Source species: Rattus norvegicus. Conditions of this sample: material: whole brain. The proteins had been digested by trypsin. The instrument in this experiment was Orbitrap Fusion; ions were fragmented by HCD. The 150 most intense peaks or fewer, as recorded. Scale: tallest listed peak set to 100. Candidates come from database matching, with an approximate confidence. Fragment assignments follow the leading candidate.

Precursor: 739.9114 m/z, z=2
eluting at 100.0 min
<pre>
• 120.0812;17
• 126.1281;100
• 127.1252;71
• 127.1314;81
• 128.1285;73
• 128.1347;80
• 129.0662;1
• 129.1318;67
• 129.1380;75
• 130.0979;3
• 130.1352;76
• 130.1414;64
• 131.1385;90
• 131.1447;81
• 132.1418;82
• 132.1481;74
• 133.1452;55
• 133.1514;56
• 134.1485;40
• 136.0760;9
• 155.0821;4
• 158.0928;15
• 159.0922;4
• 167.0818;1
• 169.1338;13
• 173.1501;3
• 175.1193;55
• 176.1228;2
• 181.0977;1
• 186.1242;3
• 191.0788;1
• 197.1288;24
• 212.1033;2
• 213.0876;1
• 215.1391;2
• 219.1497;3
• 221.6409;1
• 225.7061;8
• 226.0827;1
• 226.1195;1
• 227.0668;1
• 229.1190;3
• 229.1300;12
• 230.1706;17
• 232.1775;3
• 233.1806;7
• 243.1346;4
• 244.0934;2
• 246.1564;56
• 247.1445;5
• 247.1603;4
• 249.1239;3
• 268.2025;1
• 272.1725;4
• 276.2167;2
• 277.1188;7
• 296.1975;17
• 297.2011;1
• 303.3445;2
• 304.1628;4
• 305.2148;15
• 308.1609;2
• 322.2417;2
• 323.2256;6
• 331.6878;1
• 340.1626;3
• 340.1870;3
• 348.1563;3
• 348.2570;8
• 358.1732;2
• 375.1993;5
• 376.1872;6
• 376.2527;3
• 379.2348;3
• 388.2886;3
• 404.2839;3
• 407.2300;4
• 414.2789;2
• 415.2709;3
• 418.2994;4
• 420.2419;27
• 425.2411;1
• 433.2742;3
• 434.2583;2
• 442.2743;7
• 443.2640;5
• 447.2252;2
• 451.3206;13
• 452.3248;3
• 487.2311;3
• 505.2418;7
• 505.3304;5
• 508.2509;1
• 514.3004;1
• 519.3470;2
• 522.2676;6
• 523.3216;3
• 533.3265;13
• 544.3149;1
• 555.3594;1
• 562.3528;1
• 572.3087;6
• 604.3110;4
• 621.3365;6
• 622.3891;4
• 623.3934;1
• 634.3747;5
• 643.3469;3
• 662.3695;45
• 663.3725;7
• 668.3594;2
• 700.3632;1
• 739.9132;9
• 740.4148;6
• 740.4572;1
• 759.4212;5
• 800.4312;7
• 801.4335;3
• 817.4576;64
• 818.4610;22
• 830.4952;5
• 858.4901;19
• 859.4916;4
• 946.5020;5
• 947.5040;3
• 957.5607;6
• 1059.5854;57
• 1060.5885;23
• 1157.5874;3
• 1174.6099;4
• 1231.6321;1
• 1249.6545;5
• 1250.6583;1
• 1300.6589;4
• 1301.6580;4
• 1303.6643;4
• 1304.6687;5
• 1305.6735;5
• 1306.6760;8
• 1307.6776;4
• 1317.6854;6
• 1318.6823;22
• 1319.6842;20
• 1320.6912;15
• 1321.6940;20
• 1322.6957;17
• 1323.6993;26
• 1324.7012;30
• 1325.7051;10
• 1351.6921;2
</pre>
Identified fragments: F immonium (120.0812), reporter (126.1281), reporter (127.1252), reporter (127.1314), reporter (128.1285), reporter (128.1347), reporter (129.1318), reporter (129.1380), reporter (130.1352), reporter (130.1414), reporter (131.1385), reporter (131.1447), reporter (132.1418), reporter (132.1481), reporter (133.1452), reporter (133.1514), reporter (134.1485), y1-NH3 (158.0928), int PV-CO (169.1338), y1 (175.1193), y1 M+1 (176.1228), int PV (197.1288), int LE-CO (215.1391), int VF-CO (219.1497), y2-NH3 (229.1300), int LE (243.1346), y2 (246.1564), int VF (247.1445), y2 M+1 (247.1603), int FE-CO (249.1239), int FE (277.1188), int PVV (296.1975), int PVV M+1 (297.2011), tag ion (305.2148), int LEP (340.1870), int FEA (348.1563), y3-NH3 (358.1732), y3 (375.1993), int VFE (376.1872), b1 (420.2419), int EPVV (425.2411), int PVVF (443.2640), int VFEA (447.2252), y4-NH3 (505.2418), a2 (505.3304), y4 (522.2676), b2 (533.3265), int PVVFE (572.3087), y5-NH3 (604.3110), y5 (621.3365), a3 (634.3747), int PVVFEA (643.3469), b3 (662.3695), b3 M+1 (663.3725), precursor++ (739.9132), precursor++ M+1 (740.4148), b4 (759.4212), y7-NH3 (800.4312), y7-NH3 M+1 (801.4335), y7 (817.4576), y7 M+1 (818.4610), a5 (830.4952), b5 (858.4901), b5 M+1 (859.4916), y8 (946.5020), y8 M+1 (947.5040), b6 (957.5607), y9 (1059.5854), y9 M+1 (1060.5885)
Call: (tmtpro)-DLEPVVFEAR
Estimated confidence: 99%
Monoisotopic mass: 1477.8101 Da | Explained intensity: 82% | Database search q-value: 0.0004 | Precursor neutral mass: 1477.808 Da | Order not fixed by the main ion series: none